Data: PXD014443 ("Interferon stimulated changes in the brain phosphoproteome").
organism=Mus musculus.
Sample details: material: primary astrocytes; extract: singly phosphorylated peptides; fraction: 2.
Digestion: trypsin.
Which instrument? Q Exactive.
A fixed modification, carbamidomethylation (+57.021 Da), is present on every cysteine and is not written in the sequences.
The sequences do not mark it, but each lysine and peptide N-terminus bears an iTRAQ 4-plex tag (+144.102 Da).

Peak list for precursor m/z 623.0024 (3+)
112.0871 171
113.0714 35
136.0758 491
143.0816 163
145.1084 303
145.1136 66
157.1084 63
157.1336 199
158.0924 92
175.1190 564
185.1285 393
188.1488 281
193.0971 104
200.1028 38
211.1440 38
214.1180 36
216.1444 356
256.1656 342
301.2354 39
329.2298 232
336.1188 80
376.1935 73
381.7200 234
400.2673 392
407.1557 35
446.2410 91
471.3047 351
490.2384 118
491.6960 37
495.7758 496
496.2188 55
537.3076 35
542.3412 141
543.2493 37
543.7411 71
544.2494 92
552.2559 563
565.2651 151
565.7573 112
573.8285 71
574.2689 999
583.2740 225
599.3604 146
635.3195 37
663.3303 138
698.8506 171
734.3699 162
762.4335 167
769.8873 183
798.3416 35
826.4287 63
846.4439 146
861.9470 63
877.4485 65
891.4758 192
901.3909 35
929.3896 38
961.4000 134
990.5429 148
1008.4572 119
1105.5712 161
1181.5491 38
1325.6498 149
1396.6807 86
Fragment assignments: y1 +R 175.1190 | y3 +NS 376.1935 | y4 +N 490.2384 | y5 2+ +K 381.7200 | y6 +E 891.4758 | y6 2+ 446.2410 | y7 +V 990.5429 | y7 2+ 495.7758 | y10 +GYD 1325.6498 | y10 2+ 663.3303 | y11 +A 1396.6807 | y11 2+ 698.8506 | y12 2+ +A 734.3699 | y13 2+ +A 769.8873 | y14 2+ +L 826.4287 | b1 +A 216.1444 | b2 +L 329.2298 | b3 +A 400.2673 | b4 +A 471.3047 | b5 +A 542.3412 | b6 +G 599.3604 | b8 +YD 877.4485 | b10 +VE 1105.5712 | y1-H2O 157.1084 | y1-NH3 158.0924 | a1 188.1488 | a2 301.2354 | int(AA) 143.0816 | int(LA-CO) 157.1336 | int(LA) 185.1285 | int(AAG) 200.1028 | int(AAA) 214.1180 | int(LAA) 256.1656 | int(GYD) 336.1188 | int(AGYD) 407.1557 | immonium R-NH3 112.0871 | immonium Y 136.0758 | intact tag 145.1084
Top hit: ALAAAGYDVEKNNSR
Reliability: 99%
Mods: only the fixed ones
Calculated monoisotopic mass: 1865.9839 Da
Precursor mass error: +0.8 ppm
Intensity explained: 68%
Backbone bonds with an ion: 12 of 14
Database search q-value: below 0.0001
Order taken from the database: Y7-D8, N13-S14